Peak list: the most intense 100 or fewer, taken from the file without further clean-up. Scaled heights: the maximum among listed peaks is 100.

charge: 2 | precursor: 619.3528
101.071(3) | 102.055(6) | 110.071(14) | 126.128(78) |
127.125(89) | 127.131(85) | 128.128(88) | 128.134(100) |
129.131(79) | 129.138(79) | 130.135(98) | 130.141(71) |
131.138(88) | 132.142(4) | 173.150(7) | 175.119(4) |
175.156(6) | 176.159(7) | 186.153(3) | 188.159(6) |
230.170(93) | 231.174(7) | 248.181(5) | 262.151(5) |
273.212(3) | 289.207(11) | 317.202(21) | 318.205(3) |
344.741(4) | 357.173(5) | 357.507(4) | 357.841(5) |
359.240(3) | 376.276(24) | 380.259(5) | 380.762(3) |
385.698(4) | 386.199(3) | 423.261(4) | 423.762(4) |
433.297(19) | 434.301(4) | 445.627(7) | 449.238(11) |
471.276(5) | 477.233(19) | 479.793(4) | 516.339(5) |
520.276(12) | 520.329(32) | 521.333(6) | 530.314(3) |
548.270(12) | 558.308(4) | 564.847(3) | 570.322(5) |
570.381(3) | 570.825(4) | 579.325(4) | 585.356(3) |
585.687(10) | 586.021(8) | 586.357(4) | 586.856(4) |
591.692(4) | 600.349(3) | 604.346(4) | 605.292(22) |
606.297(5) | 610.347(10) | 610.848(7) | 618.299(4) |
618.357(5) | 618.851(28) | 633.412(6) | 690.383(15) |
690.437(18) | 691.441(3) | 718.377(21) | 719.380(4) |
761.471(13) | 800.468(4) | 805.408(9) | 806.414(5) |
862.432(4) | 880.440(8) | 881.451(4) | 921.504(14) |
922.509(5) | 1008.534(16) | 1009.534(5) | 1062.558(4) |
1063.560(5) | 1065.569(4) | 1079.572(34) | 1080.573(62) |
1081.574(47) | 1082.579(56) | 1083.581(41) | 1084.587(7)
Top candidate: (tmt)-SC(cam)AGISGK(tmt)
Estimated confidence: secure, 99%
Theoretical neutral mass: 1236.6902 Da
Share of listed intensity explained: 71%
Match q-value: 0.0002
Fragment annotation: 126.128 = reporter, 127.125 = reporter, 127.131 = reporter, 128.128 = reporter, 128.134 = reporter, 129.131 = reporter, 129.138 = reporter, 130.135 = reporter, 130.141 = reporter, 131.138 = reporter, 132.142 = reporter isotope, 230.170 = cleaved tag, 231.174 = cleaved tag isotope, 289.207 = a1, 317.202 = b1, 318.205 = b1 isotope, 376.276 = y1, 433.297 = y2, 434.301 = y2 isotope, 449.238 = a2, 477.233 = b2, 520.276 = a3, 520.329 = y3, 521.333 = y3 isotope, 548.270 = b3, 605.292 = b4, 606.297 = b4 isotope, 610.347 = precursor-H2O 2+, 610.848 = precursor-H2O 2+ isotope, 633.412 = y4, 690.383 = a5, 690.437 = y5, 691.441 = y5 isotope, 718.377 = b5, 719.380 = b5 isotope, 761.471 = y6, 805.408 = b6, 806.414 = b6 isotope, 862.432 = b7, 921.504 = y7, 922.509 = y7 isotope

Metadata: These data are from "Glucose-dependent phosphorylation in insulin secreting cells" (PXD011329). Organism of origin: Rattus norvegicus. The study asks how glucose stimulation changes protein phosphorylation and kinase activity over time in insulin-secreting rat beta-cells. INS-1E cells were exposed to high glucose (16.7 mM) or kept at low glucose (2.5 mM) for 5, 30 and 60 min. Samples were TMT10plex-multiplexed, so each run holds several conditions, and both phospho-enriched and non-enriched fractions were analysed. The sample: strain: INS-1E; material: cell lysate; medium: Krebs-Ringer bicarbonate HEPES buffer; extract: TiO2 phosphopeptide-enriched; multiplexed conditions: high glucose 16.7 mM and low glucose 2.5 mM at 5, 30 and 60 min. Protein cleavage by trypsin. Instrument | LTQ Orbitrap Elite.